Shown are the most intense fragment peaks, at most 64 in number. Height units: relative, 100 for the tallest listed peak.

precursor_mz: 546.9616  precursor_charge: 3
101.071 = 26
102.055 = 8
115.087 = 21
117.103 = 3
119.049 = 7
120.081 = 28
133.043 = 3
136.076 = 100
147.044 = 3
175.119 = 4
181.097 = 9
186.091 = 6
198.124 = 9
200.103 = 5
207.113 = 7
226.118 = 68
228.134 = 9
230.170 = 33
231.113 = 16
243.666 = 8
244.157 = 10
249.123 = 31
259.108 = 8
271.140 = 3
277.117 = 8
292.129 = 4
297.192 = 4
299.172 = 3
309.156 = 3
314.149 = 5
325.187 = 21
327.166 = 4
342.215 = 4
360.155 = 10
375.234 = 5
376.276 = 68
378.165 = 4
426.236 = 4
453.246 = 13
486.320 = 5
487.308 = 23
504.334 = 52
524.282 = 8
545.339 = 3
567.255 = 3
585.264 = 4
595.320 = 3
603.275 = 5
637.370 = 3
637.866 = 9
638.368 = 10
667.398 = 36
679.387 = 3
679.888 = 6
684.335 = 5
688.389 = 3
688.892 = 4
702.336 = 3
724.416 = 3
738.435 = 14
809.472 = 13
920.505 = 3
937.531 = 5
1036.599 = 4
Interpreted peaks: 136.076 [imm Y]; 226.118 [internal-PQ]; 376.276 [y1]; 504.334 [y2]; 667.398 [y3]; 230.170 [whole tag]; 249.123 [a2]; 120.081 [imm F]; 101.071 [imm Q]; 487.308 [y2-NH3]; 325.187 [internal-PQV]; 738.435 [y4]; 453.246 [internal-PQVQ]; 809.472 [y5]; 244.157 [y2-NH3²⁺]; 360.155 [b3-H2O]; 198.124 [internal-PQ-CO]; 228.134 [internal-QV]; 277.117 [b2]; 102.055 [a1]; 259.108 [b2-H2O]; 524.282 [internal-PQVQA]; 937.531 [y6]; 200.103 [internal-QA]; 486.320 [y2-H2O]; 684.335 [b6-H2O]; 603.275 [b5]; 292.129 [internal-YQ]; 585.264 [b5-H2O]; 327.166 [internal-TPQ]; 378.165 [b3]; 1036.599 [y7]; 426.236 [internal-TPQV]; 595.320 [internal-PQVQAA]; 299.172 [internal-VQA]; 271.140 [internal-QAA]; 920.505 [y6-NH3]; 309.156 [internal-TPQ-H2O]
Match: EFTPQVQAAYQK[+229.1629]
ID confidence: firm
Alternatives: nothing close
Explained intensity: 81%
Bond coverage: 9 of 11
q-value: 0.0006
Stretches of unproven order: E1-F2, P4-Q5

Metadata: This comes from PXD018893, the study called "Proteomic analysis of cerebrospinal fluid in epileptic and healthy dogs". The material is from Canis lupus familiaris. Cerebrospinal fluid proteomes of healthy dogs, dogs with idiopathic epilepsy with or without antiepileptic medication, and dogs with seizures due to structural brain abnormalities were compared. Individual samples were TMT-labelled and multiplexed with a pooled internal standard. Protein cleavage by trypsin. Data were collected on Q Exactive Plus.